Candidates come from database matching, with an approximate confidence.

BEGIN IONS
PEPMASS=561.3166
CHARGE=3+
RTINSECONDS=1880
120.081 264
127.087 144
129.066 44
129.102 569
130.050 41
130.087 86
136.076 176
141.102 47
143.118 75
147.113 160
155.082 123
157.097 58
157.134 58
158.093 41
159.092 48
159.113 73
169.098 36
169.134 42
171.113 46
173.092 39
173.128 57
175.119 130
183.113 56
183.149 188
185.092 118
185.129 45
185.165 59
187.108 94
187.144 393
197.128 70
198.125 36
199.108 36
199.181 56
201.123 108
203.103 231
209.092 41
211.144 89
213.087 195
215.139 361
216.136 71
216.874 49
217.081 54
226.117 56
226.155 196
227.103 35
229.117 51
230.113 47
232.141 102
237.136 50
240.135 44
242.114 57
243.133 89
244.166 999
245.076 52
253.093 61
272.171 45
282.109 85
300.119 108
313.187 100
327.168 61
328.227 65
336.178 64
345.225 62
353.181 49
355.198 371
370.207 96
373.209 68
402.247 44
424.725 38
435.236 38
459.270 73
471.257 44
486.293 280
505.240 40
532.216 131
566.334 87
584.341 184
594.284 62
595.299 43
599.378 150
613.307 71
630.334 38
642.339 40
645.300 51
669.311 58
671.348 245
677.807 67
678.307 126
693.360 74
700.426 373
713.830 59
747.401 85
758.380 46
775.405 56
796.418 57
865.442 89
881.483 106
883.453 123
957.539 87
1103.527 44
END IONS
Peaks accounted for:
244.166  y2
129.102  y1-H2O
700.426  y6
355.198  y3-H2O
486.293  y4
226.155  y2-H2O
584.341  b6
147.113  y1
599.378  y5
127.087  a2
883.453  b9
155.082  b2
300.119  int. PDS
313.187  int. PSK
370.207  b4
187.108  y3^2
865.442  b9-H2O
566.334  b6-H2O
130.087  y1-NH3
282.109  int. PDS-H2O
373.209  y3
242.114  b3
796.418  b8
353.181  b4-NH3
471.257  b5
Ranking:
  GPSKTLPDSVTIIEPK (0.99)
Mods: none; Elemental formula: C75H128N18O25; Error: -1.1 ppm; Share of listed intensity explained: 43%

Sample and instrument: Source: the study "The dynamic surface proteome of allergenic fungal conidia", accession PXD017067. Sample details: organism: Alternaria alternata; material: resting conidia. Proteins were digested with trypsin. Recorded on Q Exactive.